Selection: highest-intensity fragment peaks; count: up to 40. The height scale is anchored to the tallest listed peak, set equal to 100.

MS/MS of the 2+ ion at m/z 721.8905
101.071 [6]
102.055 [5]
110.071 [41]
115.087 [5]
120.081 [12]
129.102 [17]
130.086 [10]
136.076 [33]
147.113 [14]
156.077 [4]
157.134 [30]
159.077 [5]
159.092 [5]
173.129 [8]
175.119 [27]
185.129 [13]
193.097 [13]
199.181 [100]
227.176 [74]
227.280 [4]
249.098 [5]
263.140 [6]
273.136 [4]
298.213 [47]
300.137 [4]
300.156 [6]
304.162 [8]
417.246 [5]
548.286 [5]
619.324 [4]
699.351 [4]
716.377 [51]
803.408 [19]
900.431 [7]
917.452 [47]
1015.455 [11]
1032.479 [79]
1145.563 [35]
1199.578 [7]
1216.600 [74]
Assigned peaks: 175.12 y1; 304.16 y2; 417.25 y3; 548.29 y4; 619.32 y5; 716.38 y6; 803.41 y7; 917.45 y8; 1032.48 y9; 1145.56 y10; 1216.60 y11; 227.18 b2; 298.21 b3; 699.35 y6-NH3; 900.43 y8-NH3; 1015.46 y9-NH3; 1199.58 y11-NH3; 199.18 a2; 157.13 IA-CO internal; 185.13 IA internal; 300.14 PAM internal; 300.16 AID internal; 102.06 imm(E)
Likeliest peptide: IIAIDNSPAMIER
Probability: 99%
Modified residues: none; Calculated monoisotopic mass: 1441.7599 Da; Precursor mass error: +4.5 ppm; Explained intensity: 78%; Order taken from the database: none

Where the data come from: Protease: trypsin. Peptide fragmentation: HCD.